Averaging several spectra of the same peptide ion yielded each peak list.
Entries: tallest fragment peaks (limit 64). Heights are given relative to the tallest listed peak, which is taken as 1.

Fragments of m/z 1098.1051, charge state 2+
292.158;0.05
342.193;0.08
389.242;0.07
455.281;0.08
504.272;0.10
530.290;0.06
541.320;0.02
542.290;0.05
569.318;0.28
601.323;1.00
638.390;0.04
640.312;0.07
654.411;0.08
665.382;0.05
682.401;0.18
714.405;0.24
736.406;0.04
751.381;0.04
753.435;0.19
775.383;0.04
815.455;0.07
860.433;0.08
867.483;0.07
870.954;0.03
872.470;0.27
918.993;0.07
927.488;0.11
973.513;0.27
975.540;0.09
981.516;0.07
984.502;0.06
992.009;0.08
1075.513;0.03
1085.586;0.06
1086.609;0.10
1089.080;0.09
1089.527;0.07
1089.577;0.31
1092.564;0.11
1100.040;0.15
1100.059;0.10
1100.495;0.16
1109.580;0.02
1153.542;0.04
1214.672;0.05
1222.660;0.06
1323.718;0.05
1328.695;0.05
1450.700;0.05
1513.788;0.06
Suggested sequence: VIELNLANNQLTGTLPDLTR - confident
Modifications: none; Calculated monoisotopic mass: 2194.1957 Da; Stretches of unproven order: V1-I2, L18-R20
Ions assigned: 601.323 is y5, 1089.577 is p-NH3^2+, 569.318 is b5, 872.470 is y8, 973.513 is y9, 714.405 is y6, 753.435 is b7, 682.401 is b6, 927.488 is y17^2+, 1092.564 is b10-NH3, 504.272 is y4, 1086.609 is y10, 1089.080 is p-H2O^2+, 455.281 is b4, 992.009 is y18^2+, 342.193 is b3, 654.411 is a6, 918.993 is y17-NH3^2+, 815.455 is y7, 867.483 is b8, 389.242 is y3, 981.516 is b9, 1222.660 is b11, 1513.788 is y14, 1328.695 is y12, 665.382 is b6-NH3, 1323.718 is b12, 1214.672 is y11, 736.406 is b7-NH3, 870.954 is y16^2+, 1109.580 is b10, 541.320 is a5

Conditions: The biological material was derived from Zea mays. Fragmented by CID.